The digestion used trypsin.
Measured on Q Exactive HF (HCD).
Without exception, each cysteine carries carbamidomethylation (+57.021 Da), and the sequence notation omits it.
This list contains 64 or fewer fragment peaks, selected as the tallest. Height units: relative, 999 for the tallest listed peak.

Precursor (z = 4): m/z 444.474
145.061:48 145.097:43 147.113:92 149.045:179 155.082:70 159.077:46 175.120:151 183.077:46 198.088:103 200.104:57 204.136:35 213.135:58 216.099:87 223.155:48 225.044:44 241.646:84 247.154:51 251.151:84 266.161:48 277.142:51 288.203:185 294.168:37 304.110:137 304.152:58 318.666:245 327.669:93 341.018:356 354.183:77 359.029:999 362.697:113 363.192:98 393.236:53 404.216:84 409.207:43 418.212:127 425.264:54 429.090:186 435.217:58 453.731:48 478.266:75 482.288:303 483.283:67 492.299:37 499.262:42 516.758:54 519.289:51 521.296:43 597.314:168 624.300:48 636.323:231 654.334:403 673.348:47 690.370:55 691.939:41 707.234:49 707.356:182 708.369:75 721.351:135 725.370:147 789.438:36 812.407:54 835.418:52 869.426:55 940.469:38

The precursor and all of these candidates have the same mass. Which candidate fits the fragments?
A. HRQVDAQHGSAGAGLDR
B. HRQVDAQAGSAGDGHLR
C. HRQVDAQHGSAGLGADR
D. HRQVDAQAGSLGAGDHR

Option: B; peptide: HRQVDAQAGSAGDGHLR. Matching the b and y ions to the spectrum gives 10 for A, 24 for B, 10 for C and 16 for D.

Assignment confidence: very high, 99%
Assignments: [(175.120, "y1"), (288.203, "y2"), (425.264, "y3"), (213.135, "y3^2+"), (482.288, "y4"), (241.646, "y4^2+"), (597.314, "y5"), (654.334, "y6"), (327.669, "y6^2+"), (725.370, "y7"), (363.192, "y7^2+"), (812.407, "y8"), (869.426, "y9"), (435.217, "y9^2+"), (940.469, "y10"), (294.168, "b2"), (521.296, "b4"), (636.323, "b5"), (318.666, "b5^2+"), (707.356, "b6"), (354.183, "b6^2+"), (835.418, "b7"), (418.212, "b7^2+"), (453.731, "b8^2+"), (277.142, "b2-NH3"), (404.216, "b3-H2O"), (409.207, "b7-H2O^2+"), (516.758, "b10-H2O^2+"), (145.061, "internal GS"), (159.077, "internal SA"), (198.088, "internal AGS-H2O"), (200.104, "internal AQ"), (216.099, "internal AGS"), (223.155, "internal HL-CO"), (251.151, "internal HL"), (499.262, "internal RQVD")]
Likely co-fragmented peptide: VHRVPAEHKPSQFDK, charge 4, m/z 444.49; its peaks: y1 147.113, b3 393.236, y5 624.300, y6 721.351, b7 789.438